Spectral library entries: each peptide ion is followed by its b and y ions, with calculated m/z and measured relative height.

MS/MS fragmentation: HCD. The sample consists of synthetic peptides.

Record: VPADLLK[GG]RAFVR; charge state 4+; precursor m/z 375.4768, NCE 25
(175.119,2) y(1)
(197.128,2) b(2)
(324.701,2) y(5)++
(372.905,2) y(8)+++
(383.193,3) b(4)
(421.256,1) y(3)
(434.926,2) y(10)+++
(445.770,17) y(6)++
(467.277,100) y(11)+++
(492.293,1) y(4)
(496.277,2) b(5)
(502.312,11) y(7)++
(558.854,12) y(8)++
(616.367,30) y(9)++
(651.886,34) y(10)++

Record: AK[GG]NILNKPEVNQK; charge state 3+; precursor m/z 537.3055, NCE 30
(147.113,12) y(1)
(275.171,4) y(2)
(314.182,16) b(2)
(357.693,32) y(6)++
(389.214,9) y(3)
(421.740,11) y(7)++
(428.225,11) b(3)
(478.762,8) y(8)++
(488.283,13) y(4)
(535.304,32) y(9)++
(541.309,15) b(4)
(591.846,20) y(10)++
(617.325,7) y(5)
(648.867,90) y(11)++
(654.393,11) b(5)
(714.378,100) y(6)
(768.436,8) b(6)
(769.936,11) y(12)++
(842.473,7) y(7)
(956.516,15) y(8)
(1069.600,10) y(9)

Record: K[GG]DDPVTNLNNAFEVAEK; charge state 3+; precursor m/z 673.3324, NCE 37
(147.113,42) y(1)
(276.155,33) y(2)
(285.630,7) b(4)++
(347.193,96) y(3)
(358.172,35) b(2)
(385.688,5) b(6)++
(446.261,74) y(4)
(473.199,92) b(3)
(570.252,65) b(4)
(575.304,51) y(5)
(613.294,5) b(10)++
(669.320,100) b(5)
(722.372,86) y(6)
(770.368,35) b(6)
(793.409,52) y(7)
(884.411,62) b(7)
(907.452,41) y(8)
(997.495,9) b(8)
(1021.495,43) y(9)
(1111.538,4) b(9)
(1134.579,6) y(10)

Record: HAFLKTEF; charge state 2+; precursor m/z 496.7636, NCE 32
(166.086,30) y(1)
(209.103,100) b(2)
(295.129,5) y(2)
(319.181,7) y(5)++
(349.703,14) b(6)++
(356.172,42) b(3)
(392.716,2) y(6)++
(396.177,3) y(3)
(414.224,33) b(7)++
(469.256,51) b(4)
(524.271,22) y(4)
(597.351,19) b(5)
(637.356,16) y(5)
(698.398,6) b(6)
(784.424,21) y(6)
(827.441,5) b(7)
(855.461,17) y(7)

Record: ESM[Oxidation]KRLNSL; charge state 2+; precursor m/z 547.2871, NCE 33
(132.102,39) y(1)
(217.082,17) b(2)
(219.134,91) y(2)
(333.177,17) y(3)
(365.732,9) y(6)++
(438.224,30) b(7)++
(439.250,39) y(7)++
(481.740,96) b(8)++
(482.766,78) y(8)++
(602.362,96) y(5)
(648.313,13) b(5)
(730.457,100) y(6)
(761.397,9) b(6)
(875.440,17) b(7)
(877.492,30) y(7)
(962.472,9) b(8)
(964.524,9) y(8)

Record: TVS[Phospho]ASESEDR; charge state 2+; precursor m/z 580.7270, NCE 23
(175.119,3) y(1)
(201.123,53) b(2)
(290.146,3) y(2)
(368.122,8) b(3)
(419.188,3) y(3)
(439.159,4) b(4)
(480.669,2) y(8)++
(506.221,11) y(4)
(526.191,4) b(5)
(530.203,5) y(9)++
(635.263,13) y(5)
(722.295,24) y(6)
(793.332,12) y(7)
(960.331,100) y(8)

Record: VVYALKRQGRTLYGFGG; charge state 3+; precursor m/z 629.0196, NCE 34
(133.061,10) y(2)
(199.144,10) b(2)
(280.129,2) y(3)
(362.207,2) b(3)
(606.318,1) y(11)++
(670.365,3) y(12)++
(726.907,7) y(13)++
(762.426,19) y(14)++
(774.954,2) b(13)++
(803.465,13) b(14)++
(843.957,100) y(15)++
(876.999,4) b(15)++
(893.492,20) y(16)++
(1055.527,2) y(10)

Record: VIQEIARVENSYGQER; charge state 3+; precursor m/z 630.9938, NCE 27
(175.119,3) y(1)
(213.160,12) b(2)
(341.218,4) b(3)
(470.261,3) b(4)
(489.242,7) y(4)
(619.300,5) y(10)++
(652.305,4) y(5)
(654.818,17) y(11)++
(711.360,19) y(12)++
(739.337,3) y(6)
(775.882,44) y(13)++
(839.911,100) y(14)++
(853.380,6) y(7)
(896.453,7) y(15)++
(982.422,1) y(8)

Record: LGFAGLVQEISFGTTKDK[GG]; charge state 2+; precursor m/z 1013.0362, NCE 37
(171.113,22) b(2)
(261.156,23) y(1)
(318.181,44) b(3)
(376.183,47) y(2)
(389.218,12) b(4)
(446.240,65) b(5)
(504.278,100) y(3)
(559.324,33) b(6)
(605.325,68) y(4)
(658.392,10) b(7)
(706.373,41) y(5)
(763.394,92) y(6)
(910.463,48) y(7)
(915.493,9) b(9)
(997.495,100) y(8)
(1110.579,49) y(9)
(1239.622,27) y(10)
(1367.680,31) y(11)
(1466.749,33) y(12)

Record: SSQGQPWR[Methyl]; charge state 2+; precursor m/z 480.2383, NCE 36
(175.071,6) b(2)
(189.135,100) y(1)
(375.214,11) y(2)
(472.267,77) y(3)
(600.325,4) y(4)
(657.347,56) y(5)
(785.405,5) y(6)